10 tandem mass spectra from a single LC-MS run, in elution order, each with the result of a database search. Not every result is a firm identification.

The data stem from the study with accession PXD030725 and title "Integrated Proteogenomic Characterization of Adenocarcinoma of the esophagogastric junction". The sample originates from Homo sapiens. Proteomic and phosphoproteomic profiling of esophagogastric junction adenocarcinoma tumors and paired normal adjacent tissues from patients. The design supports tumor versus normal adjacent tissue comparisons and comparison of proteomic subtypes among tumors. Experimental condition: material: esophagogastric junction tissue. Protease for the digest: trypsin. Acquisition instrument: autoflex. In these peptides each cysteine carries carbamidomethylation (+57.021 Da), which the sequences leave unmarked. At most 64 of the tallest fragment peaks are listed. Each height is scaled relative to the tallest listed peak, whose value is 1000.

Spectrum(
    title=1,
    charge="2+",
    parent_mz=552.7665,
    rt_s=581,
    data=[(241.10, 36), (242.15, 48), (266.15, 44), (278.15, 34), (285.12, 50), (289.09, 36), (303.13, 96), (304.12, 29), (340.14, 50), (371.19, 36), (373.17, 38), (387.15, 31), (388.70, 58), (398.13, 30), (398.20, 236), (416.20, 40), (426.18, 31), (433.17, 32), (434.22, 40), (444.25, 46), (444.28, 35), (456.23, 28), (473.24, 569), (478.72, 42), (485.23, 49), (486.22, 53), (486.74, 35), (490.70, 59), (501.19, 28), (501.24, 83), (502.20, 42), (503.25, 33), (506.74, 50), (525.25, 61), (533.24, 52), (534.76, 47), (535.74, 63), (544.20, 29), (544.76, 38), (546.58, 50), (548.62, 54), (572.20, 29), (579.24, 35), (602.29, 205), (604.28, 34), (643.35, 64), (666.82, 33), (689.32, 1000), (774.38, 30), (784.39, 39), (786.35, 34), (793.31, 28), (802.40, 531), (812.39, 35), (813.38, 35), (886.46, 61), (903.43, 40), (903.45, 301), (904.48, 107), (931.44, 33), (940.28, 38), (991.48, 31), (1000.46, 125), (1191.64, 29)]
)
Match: no reliable match

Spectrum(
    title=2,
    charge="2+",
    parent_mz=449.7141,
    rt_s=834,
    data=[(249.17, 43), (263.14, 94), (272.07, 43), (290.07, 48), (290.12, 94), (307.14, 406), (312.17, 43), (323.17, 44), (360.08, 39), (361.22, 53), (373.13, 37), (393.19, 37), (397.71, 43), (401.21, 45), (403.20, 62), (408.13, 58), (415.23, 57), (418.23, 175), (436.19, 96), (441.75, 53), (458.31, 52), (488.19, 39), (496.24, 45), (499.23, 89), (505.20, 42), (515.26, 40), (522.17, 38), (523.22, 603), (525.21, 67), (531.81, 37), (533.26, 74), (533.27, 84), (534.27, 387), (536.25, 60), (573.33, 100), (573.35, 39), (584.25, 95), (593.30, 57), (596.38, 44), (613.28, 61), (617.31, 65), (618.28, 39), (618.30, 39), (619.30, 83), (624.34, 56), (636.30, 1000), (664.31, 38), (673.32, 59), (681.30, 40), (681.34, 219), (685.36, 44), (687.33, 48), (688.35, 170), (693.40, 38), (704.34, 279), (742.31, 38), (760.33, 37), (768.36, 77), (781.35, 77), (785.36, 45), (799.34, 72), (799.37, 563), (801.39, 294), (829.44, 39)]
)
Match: VYLSECK (90%)
Mods: only the fixed ones; Protein: Plasminogen (PLG, P00747)
Marked peaks: 263.14 b2, 307.14 y2, 436.19 y3, 505.20 y4-H2O, 523.22 y4, 636.30 y5, 781.35 y6-H2O, 799.37 y6

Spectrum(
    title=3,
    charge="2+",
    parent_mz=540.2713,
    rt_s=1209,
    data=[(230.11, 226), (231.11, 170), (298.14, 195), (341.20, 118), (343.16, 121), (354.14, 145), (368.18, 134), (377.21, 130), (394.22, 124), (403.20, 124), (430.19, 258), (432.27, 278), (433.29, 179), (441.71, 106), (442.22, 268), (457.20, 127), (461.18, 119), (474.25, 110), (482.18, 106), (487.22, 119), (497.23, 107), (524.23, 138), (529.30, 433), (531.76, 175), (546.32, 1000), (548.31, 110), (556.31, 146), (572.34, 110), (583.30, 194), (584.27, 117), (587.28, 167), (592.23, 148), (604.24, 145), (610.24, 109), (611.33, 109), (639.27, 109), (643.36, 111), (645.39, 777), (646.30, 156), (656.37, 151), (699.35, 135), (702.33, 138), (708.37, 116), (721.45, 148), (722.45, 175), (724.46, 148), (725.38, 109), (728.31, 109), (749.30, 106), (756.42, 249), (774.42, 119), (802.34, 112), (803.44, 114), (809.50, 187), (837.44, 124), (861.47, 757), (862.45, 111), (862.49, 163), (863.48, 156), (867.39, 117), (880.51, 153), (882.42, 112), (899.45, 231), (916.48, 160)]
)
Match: no reliable match

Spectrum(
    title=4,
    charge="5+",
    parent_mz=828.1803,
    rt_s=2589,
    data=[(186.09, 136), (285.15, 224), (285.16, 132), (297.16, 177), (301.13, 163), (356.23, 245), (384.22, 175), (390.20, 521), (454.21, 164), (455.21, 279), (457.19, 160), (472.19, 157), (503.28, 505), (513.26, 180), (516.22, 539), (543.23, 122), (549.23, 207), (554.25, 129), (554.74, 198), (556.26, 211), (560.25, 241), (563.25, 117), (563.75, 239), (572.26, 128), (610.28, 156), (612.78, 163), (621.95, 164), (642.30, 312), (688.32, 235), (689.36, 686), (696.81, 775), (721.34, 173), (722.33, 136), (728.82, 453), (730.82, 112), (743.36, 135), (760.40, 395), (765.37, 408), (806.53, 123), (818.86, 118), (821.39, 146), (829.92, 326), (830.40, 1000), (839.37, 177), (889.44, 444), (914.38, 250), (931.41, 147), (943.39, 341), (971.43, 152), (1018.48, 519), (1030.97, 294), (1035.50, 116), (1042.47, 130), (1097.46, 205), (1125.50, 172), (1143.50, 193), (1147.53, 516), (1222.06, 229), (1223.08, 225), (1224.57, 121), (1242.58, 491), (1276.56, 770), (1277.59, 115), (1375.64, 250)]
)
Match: HYTNPSQDVTVPCPVPSTPPTPSPSTPPTPSPSCCHPR (90%)
Mods: only the fixed ones; Protein: Immunoglobulin heavy constant alpha 1 (IGHA1, P01876)
Marked peaks: 301.13 b2, 454.21 int VPCP, 457.19 y7++, 472.19 b8++, 516.22 b4, 549.23 y9++, 563.25 b10-H2O++, 563.75 b10-NH3++, 572.26 b10++, 612.78 b11-H2O++, 696.81 y12++, 839.37 y15++, 931.41 y17++, 943.39 b8, 1030.97 b19-NH3++, 1042.47 b9, 1097.46 y9, 1125.50 b10-H2O, 1143.50 b10, 1222.06 b23-NH3++, 1224.57 b11-H2O, 1242.58 b11

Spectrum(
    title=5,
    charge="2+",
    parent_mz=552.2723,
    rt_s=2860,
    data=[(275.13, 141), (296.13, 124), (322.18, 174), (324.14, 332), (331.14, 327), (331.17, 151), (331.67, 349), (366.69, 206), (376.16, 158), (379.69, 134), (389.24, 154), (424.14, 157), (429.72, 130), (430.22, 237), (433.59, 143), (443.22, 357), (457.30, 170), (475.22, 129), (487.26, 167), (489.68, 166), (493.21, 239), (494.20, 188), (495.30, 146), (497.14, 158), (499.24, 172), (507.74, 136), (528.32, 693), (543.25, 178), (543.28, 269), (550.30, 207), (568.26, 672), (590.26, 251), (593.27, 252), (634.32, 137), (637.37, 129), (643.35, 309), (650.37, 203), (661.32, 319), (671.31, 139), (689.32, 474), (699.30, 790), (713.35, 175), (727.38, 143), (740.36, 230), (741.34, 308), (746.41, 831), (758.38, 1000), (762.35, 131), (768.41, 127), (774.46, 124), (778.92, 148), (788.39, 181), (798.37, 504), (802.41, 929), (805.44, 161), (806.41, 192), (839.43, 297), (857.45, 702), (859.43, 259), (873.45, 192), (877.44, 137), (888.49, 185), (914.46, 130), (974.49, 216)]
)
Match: unidentified

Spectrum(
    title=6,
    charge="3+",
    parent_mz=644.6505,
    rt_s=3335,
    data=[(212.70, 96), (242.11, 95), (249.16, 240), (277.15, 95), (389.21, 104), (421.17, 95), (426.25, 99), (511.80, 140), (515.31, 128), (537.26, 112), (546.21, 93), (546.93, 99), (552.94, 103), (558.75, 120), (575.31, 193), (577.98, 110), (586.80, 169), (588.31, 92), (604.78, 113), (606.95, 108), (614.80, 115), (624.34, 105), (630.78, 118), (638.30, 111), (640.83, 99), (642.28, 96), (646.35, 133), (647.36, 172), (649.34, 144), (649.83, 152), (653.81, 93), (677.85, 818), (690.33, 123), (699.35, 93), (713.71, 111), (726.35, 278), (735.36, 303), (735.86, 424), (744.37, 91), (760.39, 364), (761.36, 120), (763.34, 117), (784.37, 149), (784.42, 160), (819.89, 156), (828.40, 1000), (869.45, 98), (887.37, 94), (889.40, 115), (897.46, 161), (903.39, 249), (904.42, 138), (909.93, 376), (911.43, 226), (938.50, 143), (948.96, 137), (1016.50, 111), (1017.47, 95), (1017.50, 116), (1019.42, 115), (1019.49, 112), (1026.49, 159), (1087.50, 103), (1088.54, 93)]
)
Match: IYWDGPLALCNDRPNK (90%)
Mods: only the fixed ones; Protein: Interferon regulatory factor 4 (IRF4, Q15306)
Marked peaks: 249.16 a2, 277.15 b2, 546.21 int CNDR, 606.95 y15+++, 640.83 y11-NH3++, 649.34 y11++, 677.85 y12++, 726.35 y6-NH3, 735.36 y13++, 735.86 y13++ M+1, 819.89 y14-NH3++, 828.40 y14++, 903.39 y7, 909.93 y15++, 1016.50 y8, 1017.50 y8 M+1
Looks chimeric with: IQHGSGFGIEFNATDALR, 3+, precursor 644.98. Ions: 575.31 y5, 646.35 y6, 760.39 y7, 784.37 b8, 897.46 b9

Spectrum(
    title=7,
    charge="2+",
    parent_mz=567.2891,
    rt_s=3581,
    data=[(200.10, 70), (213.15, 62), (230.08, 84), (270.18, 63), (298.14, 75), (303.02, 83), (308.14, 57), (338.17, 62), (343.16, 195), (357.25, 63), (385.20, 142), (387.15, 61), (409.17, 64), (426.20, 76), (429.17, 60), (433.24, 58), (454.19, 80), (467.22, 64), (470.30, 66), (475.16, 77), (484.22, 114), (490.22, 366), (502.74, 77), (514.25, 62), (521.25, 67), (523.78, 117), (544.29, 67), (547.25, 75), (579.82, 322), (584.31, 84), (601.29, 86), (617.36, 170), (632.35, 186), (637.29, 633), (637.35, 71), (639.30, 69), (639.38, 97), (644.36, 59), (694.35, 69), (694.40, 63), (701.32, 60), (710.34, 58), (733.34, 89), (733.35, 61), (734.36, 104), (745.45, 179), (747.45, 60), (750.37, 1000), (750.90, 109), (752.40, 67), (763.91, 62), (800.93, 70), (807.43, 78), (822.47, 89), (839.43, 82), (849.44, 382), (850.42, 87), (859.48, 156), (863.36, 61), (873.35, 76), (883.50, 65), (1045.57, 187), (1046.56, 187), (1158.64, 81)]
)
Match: NGLVLFGNDGK (65%)
Marked peaks: 270.18 int GLV, 490.22 y5, 637.29 y6, 733.35 y7-NH3, 750.37 y7, 849.44 y8

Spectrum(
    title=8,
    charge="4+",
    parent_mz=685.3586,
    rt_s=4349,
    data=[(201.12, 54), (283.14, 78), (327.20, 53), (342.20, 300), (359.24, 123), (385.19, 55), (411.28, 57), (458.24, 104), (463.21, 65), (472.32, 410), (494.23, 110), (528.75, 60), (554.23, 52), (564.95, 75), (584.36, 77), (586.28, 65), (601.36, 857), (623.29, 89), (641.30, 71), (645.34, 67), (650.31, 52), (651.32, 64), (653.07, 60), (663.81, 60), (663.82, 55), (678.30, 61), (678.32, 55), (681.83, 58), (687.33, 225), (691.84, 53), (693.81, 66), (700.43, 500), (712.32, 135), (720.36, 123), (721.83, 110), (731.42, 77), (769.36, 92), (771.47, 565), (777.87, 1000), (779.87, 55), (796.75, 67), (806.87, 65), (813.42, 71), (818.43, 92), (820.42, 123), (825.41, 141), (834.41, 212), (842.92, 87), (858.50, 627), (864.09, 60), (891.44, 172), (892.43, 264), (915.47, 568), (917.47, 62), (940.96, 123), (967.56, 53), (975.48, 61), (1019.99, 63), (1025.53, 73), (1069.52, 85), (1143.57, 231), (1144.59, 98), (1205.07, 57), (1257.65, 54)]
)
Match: IGYFSQHHVEQLDLNVSAVELLAR (99%)
Mods: none; Protein: ATP-binding cassette sub-family F member 3 (ABCF3, Q9NUQ8)
Marked peaks: 327.20 int LNV, 342.20 int LDL, 359.24 y3, 472.32 y4, 601.36 y5, 663.81 b11++, 678.32 b6-H2O, 700.43 y6, 720.36 b12++, 769.36 b13-NH3++, 771.47 y7, 777.87 b13++, 825.41 b14-H2O++, 834.41 b14++, 858.50 y8, 891.44 b15++, 940.96 b16++, 975.48 b17-H2O++, 1019.99 b18++, 1069.52 b9

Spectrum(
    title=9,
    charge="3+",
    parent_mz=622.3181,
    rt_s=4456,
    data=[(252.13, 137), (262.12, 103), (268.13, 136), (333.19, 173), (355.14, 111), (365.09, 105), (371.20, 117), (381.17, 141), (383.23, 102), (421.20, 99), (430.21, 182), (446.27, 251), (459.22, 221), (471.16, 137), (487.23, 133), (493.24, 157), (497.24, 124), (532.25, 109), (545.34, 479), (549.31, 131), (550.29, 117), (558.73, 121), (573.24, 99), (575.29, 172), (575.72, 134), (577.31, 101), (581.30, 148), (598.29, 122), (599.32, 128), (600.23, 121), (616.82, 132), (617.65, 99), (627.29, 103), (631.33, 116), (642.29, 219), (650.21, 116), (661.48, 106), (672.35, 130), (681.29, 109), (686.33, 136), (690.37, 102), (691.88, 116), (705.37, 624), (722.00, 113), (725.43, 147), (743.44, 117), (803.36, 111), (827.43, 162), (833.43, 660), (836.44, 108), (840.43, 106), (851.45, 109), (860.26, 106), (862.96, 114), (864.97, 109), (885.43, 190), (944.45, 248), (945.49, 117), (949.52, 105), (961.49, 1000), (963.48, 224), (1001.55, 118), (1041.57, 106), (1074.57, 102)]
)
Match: GMTTLLSSLGAQCVIASR (90%)
Mods: only the fixed ones; Protein: 2,4-dienoyl-CoA reductase [(3E)-enoyl-CoA-producing], mitochondrial (DECR1, Q16698)
Marked peaks: 333.19 y3, 446.27 y4, 545.34 y5, 581.30 y11++, 599.32 b6-H2O, 672.35 y13-H2O++, 705.37 y6, 833.43 y7, 944.45 y9-NH3, 961.49 b10, 1074.57 y10

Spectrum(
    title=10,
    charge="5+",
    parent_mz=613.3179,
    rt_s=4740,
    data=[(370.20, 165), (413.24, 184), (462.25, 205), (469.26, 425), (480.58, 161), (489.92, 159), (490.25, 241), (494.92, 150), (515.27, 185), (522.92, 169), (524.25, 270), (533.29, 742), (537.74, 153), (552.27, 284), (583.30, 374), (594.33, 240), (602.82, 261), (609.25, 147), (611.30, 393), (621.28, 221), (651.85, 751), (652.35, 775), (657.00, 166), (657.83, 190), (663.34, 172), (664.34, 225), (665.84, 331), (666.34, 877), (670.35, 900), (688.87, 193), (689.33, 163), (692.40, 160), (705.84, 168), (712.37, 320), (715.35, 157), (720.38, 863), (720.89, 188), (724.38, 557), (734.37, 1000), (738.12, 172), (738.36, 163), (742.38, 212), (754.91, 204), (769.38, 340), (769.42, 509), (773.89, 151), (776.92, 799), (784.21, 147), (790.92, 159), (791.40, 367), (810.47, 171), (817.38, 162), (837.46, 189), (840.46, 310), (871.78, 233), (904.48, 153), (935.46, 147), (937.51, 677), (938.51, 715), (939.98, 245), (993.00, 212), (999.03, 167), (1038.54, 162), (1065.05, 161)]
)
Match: unidentified